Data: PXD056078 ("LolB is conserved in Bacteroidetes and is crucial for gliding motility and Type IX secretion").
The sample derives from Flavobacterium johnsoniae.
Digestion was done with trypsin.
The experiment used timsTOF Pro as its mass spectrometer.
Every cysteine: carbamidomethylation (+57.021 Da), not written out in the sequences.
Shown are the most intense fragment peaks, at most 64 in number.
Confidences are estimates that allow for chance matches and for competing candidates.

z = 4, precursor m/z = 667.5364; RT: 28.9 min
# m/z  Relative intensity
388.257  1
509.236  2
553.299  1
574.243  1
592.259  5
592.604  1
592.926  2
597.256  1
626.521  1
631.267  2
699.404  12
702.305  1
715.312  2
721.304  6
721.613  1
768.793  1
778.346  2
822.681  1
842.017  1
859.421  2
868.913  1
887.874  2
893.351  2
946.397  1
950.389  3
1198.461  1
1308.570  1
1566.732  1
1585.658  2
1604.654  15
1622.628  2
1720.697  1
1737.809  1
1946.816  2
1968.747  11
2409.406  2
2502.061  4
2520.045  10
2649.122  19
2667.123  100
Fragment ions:
388.257	y4
699.404	y7 +PDV
859.421	y8 +C
1198.461	y11 +D(+37.95)DA
1604.654	y14 +YDK
887.874	y16²⁺ +GI
592.259	y16³⁺
1946.816	y18 +GD
2520.045	y24
721.304	b7
778.346	b8 +G
893.351	b9 +D
950.389	b10 +G
1622.628	b15
1968.747	b18 +DAC
1308.570	y12-H2O
2502.061	y24-H2O
2667.123	precursor
553.299	internal-PDVAGL
Best hit: FGGKDTDGDGIYDKDDACPDVAGLK with a calcium ion in place of two protons (+37.947 Da); the site is not settled, 0.40
Precursor neutral mass: 2666.116 Da